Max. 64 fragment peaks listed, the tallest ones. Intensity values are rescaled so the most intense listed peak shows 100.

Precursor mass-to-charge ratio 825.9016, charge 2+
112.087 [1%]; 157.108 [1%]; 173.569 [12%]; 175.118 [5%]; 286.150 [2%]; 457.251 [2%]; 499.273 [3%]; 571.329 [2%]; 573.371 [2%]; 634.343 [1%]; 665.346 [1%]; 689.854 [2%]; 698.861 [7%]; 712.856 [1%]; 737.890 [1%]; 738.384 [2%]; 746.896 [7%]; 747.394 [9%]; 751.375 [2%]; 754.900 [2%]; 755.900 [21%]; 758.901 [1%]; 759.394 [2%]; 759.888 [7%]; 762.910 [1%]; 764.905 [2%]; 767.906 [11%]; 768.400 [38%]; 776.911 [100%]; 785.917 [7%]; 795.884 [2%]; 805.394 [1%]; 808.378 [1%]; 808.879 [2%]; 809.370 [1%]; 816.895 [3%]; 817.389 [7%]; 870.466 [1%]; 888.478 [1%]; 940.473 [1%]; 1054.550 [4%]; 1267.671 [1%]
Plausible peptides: none found

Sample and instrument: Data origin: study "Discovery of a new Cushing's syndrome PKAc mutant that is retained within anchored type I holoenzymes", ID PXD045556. The study's record names Escherichia coli and Homo sapiens. The sample: material: purified recombinant PKA catalytic subunit; genotype: PKAc W196G; method: nano-LC C18, Orbitrap Fusion, HCD DDA.